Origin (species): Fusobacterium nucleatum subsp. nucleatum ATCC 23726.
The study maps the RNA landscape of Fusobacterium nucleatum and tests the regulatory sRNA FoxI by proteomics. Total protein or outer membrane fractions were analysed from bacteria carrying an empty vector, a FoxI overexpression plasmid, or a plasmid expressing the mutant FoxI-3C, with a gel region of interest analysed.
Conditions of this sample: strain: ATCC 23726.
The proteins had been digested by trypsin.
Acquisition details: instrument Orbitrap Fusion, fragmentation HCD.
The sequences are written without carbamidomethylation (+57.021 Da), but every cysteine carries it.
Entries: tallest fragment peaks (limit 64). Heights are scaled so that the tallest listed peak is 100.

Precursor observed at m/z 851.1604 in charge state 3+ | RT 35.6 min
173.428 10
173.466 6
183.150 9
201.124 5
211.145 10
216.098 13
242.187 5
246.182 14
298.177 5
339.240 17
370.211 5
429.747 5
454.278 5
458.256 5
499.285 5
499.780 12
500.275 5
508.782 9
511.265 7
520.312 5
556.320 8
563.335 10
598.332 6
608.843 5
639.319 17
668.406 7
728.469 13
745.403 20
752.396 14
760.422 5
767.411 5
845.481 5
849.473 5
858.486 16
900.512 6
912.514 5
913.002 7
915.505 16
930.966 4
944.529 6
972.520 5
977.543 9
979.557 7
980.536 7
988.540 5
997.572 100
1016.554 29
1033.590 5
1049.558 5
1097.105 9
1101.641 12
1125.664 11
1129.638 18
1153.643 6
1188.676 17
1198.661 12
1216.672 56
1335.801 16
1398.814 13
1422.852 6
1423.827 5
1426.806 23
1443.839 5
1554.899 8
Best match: [Delta:H(2)C(2)]-RSAIGSFLGTLSPLKPGDLGAQIVK, probability 40%
Observed mass: 2550.459 Da
Identified fragments: 183.150 int PL-CO; 201.124 int LS; 211.145 int PL; 242.187 int LK; 246.182 y2; 298.177 int LSP; 339.240 int PLK; 370.211 int LGAQ; 429.747 b8²⁺; 454.278 b4; 458.256 b9²⁺; 499.285 y10²⁺; 499.780 b10-H2O²⁺; 508.782 b10²⁺; 556.320 b11-H2O²⁺; 563.335 y11²⁺; 598.332 b6; 608.843 b12²⁺; 668.406 y13²⁺; 728.469 y7; 745.403 b7; 845.481 p-NH3³⁺; 858.486 b8; 900.512 y9; 912.514 b18²⁺; 915.505 b9; 979.557 y10-H2O; 980.536 y10-NH3; 997.572 y10; 1016.554 b10; 1097.105 b22²⁺; 1101.641 a11; 1125.664 y11; 1129.638 b11; 1153.643 b23²⁺; 1188.676 a12; 1198.661 b12-H2O; 1216.672 b12; 1335.801 y13; 1398.814 a14; 1426.806 b14; 1554.899 b15